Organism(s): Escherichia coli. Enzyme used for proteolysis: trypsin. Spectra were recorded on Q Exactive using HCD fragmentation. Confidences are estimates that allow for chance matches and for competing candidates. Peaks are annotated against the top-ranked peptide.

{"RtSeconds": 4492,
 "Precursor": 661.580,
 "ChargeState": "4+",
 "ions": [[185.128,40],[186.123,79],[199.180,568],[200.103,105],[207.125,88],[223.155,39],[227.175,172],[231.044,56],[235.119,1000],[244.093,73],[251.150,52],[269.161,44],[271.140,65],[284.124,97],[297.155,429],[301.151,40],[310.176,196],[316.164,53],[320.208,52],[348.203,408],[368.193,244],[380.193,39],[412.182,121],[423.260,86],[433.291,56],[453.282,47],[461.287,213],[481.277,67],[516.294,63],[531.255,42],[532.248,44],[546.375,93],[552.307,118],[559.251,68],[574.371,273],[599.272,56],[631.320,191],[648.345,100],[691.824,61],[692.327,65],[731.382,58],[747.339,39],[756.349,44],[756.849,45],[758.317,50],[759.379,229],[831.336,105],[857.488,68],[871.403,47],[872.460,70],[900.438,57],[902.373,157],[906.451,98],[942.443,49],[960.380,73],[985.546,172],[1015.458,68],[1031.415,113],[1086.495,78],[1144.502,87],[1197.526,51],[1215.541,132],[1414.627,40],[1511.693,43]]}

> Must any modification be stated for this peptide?
Yes, record glutathionylation on C17.

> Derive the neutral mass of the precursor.
2642.291 Da; that is (m/z − 1.00728) times 4.

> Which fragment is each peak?
310.18 → y(2)+ +YK
423.26 → y(3)+ +L
552.31 → y(4)+ +E
960.38 → y(5)+ +C(+305.07)
1031.42 → y(6)+ +A
1144.50 → y(7)+ +L
1215.54 → y(8)+ +A
1414.63 → y(10)+ +AQ
1511.69 → y(11)+ +P
756.35 → y(11)++
227.18 → b(2)+ +LL
461.29 → b(4)+ +PH
574.37 → b(5)+ +I
857.49 → b(8)+ +PAD
985.55 → b(9)+ +Q
1197.53 → y(8)-H2O+
599.27 → y(8)-H2O++
747.34 → y(11)-H2O++
199.18 → a(2)+
433.29 → a(4)+
546.38 → a(5)+
271.14 → int AQA
284.12 → int PAD
297.16 → int PAQ
316.16 → int FPA
348.20 → int LPH
368.19 → int PAQA
412.18 → int PADQ
481.28 → int PAQAL
516.29 → int PHIPA
559.25 → int PADQF
631.32 → int PHIPAD
756.85 → y(11)++ iso1

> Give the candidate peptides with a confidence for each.
#1 LLPHIPADQFPAQALAC(+305.07)ELYK	90%

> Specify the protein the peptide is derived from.
Tryptophanase (tnaA, Q8XB34), residues 367 to 387.

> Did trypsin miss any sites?
The peptide contains none.